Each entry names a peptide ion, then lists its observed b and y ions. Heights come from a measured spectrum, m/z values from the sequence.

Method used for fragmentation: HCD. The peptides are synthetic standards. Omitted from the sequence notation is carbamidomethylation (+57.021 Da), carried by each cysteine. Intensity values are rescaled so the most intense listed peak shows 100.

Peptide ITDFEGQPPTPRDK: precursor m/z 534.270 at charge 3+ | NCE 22
147.11 2 y1
215.14 26 b2
330.17 4 b3
405.73 11 y7(2+)
477.23 1 b4
498.27 10 y9(2+)
562.79 12 y10(2+)
636.32 21 y11(2+)
693.84 100 y12(2+)
713.39 3 y6
744.36 55 y13(2+)
791.36 2 b7
810.45 12 y7

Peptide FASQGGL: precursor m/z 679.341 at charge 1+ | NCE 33
132.10 8 y1
189.12 17 y2
219.11 100 b2
246.14 11 y3
306.14 24 b3
374.20 29 y4
434.20 12 b4
461.24 27 y5
491.22 15 b5
532.27 9 y6

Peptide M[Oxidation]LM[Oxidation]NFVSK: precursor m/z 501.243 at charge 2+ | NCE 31
147.11 34 y1
234.14 100 y2
261.13 26 b2
333.21 27 y3
371.18 11 y6(2+)
408.16 10 b3
427.73 20 y7(2+)
480.28 15 y4
522.21 8 b4
594.32 41 y5
669.27 19 b5
741.36 81 y6
768.34 3 b6
854.44 20 y7

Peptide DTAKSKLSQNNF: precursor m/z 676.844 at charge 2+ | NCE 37
166.09 33 y1
217.08 100 b2
280.13 32 y2
288.12 9 b3
372.72 3 b7(2+)
394.17 15 y3
416.21 17 b4
469.24 3 y8(2+)
480.26 12 b9(2+)
503.25 35 b5
522.23 5 y4
533.29 6 y9(2+)
537.28 26 b10(2+)
594.30 11 b11(2+)
609.26 6 y5
631.34 20 b6
722.35 2 y6
744.43 27 b7
831.46 12 b8
850.44 8 y7
937.47 27 y8
959.52 12 b9
1065.57 11 y9
1073.56 9 b10
1136.61 6 y10

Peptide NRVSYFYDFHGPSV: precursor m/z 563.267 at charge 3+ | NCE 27
118.09 14 y1
205.12 6 y2
271.15 3 b2
302.17 2 y3
359.19 6 y4
379.68 1 y7(2+)
384.20 4 b6(2+)
457.25 19 b4
461.21 16 y8(2+)
496.25 11 y5
534.74 5 y9(2+)
620.32 100 b5
643.32 19 y6
665.30 5 b10(2+)
693.81 14 b11(2+)
742.34 5 b12(2+)
758.35 53 y7
767.38 74 b6
785.86 27 b13(2+)
921.41 52 y8
930.45 3 b7
1045.47 4 b8
1068.48 7 y9
1192.54 2 b9

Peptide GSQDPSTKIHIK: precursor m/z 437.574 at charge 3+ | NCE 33
145.06 22 b2
147.11 29 y1
260.20 17 y2
319.72 1 y5(2+)
370.24 3 y6(2+)
388.15 3 b4
397.26 14 y3
413.76 9 y7(2+)
462.29 100 y8(2+)
510.34 13 y4
519.80 15 y9(2+)
583.83 4 y10(2+)
638.43 7 y5
739.48 10 y6
826.51 14 y7
923.57 13 y8

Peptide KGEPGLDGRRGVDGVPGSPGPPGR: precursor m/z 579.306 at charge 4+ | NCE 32
175.12 9 y1
186.12 2 b2
213.63 31 y4(2+)
232.14 2 y2
242.14 1 y5(2+)
290.66 100 y6(2+)
291.67 3 b6(2+)
315.17 6 b3
329.19 18 y3
334.18 5 y7(2+)
411.22 19 y9(2+)
412.22 2 b4
426.25 37 y4
446.57 12 b13(3+)
465.58 3 b14(3+)
483.27 50 y5
489.26 7 y11(2+)
498.60 9 b15(3+)
530.95 2 b16(3+)
539.96 32 y17(3+)
549.96 11 b17(3+)
578.97 28 b18(3+)
580.32 58 y6
582.32 3 b6
596.31 2 y13(2+)
611.32 2 b19(3+)
630.33 6 b20(3+)
667.35 25 y7
669.35 22 b13(2+)
697.35 15 b7
697.86 8 b14(2+)
702.87 2 y15(2+)
710.37 5 y22(3+)
724.37 13 y8
729.37 32 y23(3+)
747.39 25 b15(2+)
821.43 10 y9
824.43 14 b17(2+)
867.95 22 b18(2+)
944.98 4 b20(2+)
977.52 7 y11

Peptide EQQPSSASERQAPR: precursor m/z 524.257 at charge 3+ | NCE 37
175.12 2 y1
258.11 5 b2
272.17 2 y2
314.19 3 y5(2+)
343.21 1 y3
422.23 4 y7(2+)
457.74 5 y8(2+)
471.27 2 y4
501.26 8 y9(2+)
544.78 17 y10(2+)
593.30 100 y11(2+)
657.33 15 y12(2+)

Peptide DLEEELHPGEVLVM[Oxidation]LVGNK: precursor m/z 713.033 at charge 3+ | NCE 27
147.11 3 y1
229.12 45 b2
261.16 2 y2
318.18 12 y3
339.19 2 y6(2+)
358.16 11 b3
388.72 5 y7(2+)
417.25 6 y4
445.26 4 y8(2+)
487.20 3 b4
494.80 1 y9(2+)
510.74 1 b9(2+)
530.33 7 y5
575.26 2 b10(2+)
616.25 3 b5
624.79 2 b11(2+)
636.36 10 y12(2+)
677.37 15 y6
681.33 3 b12(2+)
704.88 12 y13(2+)
730.87 1 b13(2+)
761.43 8 y14(2+)
776.43 14 y7
804.38 4 b14(2+)
825.95 14 y15(2+)
866.39 3 b7
889.52 7 y8
890.47 49 y16(2+)
954.99 100 y17(2+)
988.59 2 y9
1020.46 2 b9
1149.51 3 b10
1174.65 1 y11
1248.57 7 b11
1271.70 16 y12
1361.66 4 b12

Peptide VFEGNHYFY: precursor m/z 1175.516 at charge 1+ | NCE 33
247.14 9 b2
376.19 3 b3
547.25 13 b5
629.27 26 y4
684.31 100 b6
800.34 9 y6
847.37 67 b7
929.38 6 y7
994.44 24 b8
1076.45 5 y8